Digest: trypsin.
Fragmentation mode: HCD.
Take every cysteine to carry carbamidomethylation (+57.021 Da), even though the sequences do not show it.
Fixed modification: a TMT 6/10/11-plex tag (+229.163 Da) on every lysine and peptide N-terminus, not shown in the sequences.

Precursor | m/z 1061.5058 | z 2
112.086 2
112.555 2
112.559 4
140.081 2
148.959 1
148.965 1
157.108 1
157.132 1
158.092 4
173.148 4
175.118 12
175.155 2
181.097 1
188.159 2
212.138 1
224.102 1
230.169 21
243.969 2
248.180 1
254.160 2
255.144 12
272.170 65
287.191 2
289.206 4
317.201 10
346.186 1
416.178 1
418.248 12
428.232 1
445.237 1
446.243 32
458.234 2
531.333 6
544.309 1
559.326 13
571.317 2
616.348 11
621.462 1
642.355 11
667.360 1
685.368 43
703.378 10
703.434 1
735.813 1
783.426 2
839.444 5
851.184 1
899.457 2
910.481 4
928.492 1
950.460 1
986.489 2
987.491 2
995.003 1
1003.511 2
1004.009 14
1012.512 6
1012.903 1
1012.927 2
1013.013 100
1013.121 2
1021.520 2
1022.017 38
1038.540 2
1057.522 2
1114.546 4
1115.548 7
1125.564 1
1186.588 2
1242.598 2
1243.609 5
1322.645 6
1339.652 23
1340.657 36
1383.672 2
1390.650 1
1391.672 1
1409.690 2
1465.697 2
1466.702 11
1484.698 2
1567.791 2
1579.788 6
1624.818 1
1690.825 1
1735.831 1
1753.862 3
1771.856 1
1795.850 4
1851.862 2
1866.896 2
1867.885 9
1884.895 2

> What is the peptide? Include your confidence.
SELGS(+79.97)PGAGASGAEALGEPR, 99%

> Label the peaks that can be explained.
112.086 immonium R-NH3 | 157.108 y1-H2O | 158.092 y1-NH3 | 175.118 y1 | 230.169 tag ion | 254.160 y2-H2O | 255.144 y2-NH3 | 272.170 y2 | 289.206 a1 | 317.201 b1 | 418.248 a2 | 428.232 b2-H2O | 446.243 b2 | 458.234 y4 | 531.333 a3 | 559.326 b3 | 571.317 y5 | 616.348 b4 | 642.355 y6 | 685.368 b5-H3PO4 | 839.444 b7-H3PO4 | 899.457 y9 | 910.481 b8-H3PO4 | 986.489 y10 | 987.491 y10 13C | 1012.512 parent-H3PO4++ | 1038.540 b10-H3PO4 | 1057.522 y11 | 1114.546 y12 | 1125.564 b11-H3PO4 | 1242.598 y14 | 1339.652 y15 | 1340.657 y15 13C | 1465.697 y17-H3PO4

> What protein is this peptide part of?
Kinesin-like protein KLP1 (KLP1, P46870), residues 489 to 508; number of other genes with the same peptide: 1.

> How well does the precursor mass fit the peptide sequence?
The expected m/z is 1061.5044, making the error +1.3 ppm.